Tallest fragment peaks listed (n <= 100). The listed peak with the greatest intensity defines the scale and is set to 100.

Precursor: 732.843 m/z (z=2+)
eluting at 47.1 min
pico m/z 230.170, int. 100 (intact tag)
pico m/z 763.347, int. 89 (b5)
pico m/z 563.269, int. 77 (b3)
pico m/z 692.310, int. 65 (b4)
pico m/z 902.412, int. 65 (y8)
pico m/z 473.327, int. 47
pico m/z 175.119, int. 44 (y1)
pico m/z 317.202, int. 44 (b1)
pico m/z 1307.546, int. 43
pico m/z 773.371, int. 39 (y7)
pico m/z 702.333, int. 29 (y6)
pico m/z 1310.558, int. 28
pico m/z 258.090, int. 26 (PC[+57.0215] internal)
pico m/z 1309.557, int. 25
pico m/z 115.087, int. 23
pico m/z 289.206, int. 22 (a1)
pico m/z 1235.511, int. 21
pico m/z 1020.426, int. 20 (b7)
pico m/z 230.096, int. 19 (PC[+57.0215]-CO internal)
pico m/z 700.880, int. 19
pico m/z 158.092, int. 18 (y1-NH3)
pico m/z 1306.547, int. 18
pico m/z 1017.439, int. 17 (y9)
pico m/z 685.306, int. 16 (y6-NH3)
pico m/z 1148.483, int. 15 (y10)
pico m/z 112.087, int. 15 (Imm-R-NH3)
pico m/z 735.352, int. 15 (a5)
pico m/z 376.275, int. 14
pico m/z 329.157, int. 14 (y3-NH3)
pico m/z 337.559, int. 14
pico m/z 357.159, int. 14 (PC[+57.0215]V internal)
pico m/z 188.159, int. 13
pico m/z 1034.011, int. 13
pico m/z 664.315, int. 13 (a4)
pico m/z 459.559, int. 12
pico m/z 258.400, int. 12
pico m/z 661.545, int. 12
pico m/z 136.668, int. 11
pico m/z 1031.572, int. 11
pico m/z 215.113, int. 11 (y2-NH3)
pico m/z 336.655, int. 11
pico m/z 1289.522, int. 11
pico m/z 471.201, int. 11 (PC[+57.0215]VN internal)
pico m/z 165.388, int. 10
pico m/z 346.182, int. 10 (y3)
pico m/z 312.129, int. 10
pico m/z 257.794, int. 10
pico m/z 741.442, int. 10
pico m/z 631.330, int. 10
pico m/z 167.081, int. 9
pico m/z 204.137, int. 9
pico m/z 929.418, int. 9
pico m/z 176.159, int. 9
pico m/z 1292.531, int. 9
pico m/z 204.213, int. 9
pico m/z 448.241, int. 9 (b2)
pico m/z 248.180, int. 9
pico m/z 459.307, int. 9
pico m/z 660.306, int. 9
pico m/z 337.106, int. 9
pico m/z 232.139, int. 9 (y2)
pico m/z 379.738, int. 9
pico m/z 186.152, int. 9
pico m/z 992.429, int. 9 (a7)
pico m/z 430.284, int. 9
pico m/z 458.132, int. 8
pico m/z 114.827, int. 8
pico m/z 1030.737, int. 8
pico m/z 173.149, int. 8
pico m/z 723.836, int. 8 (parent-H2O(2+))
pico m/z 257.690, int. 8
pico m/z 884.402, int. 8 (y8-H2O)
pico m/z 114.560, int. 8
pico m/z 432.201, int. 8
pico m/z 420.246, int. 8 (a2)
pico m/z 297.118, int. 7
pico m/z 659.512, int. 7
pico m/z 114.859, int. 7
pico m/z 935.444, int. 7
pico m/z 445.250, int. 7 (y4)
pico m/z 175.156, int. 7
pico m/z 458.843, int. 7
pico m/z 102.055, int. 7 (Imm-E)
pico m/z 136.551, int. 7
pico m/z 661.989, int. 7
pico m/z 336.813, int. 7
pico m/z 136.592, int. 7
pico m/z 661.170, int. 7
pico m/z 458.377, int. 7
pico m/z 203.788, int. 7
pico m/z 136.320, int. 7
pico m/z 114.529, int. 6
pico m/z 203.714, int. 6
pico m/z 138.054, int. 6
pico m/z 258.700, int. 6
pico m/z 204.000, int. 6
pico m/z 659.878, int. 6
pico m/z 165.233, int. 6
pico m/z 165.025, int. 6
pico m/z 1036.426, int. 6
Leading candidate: [+229.1629]-SMDEAPC[+57.0215]VNGR, 99%
Mods: a TMT 6/10/11-plex tag on the N-terminus and carbamidomethylation on C7; Theoretical neutral mass: 1463.6700 Da; Intensity explained: 54%; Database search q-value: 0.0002; Protein's organism: Mus musculus

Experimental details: Source organism: Mus musculus. The sample was digested using trypsin. Tandem mass spectra were obtained on Q Exactive by means of HCD fragmentation.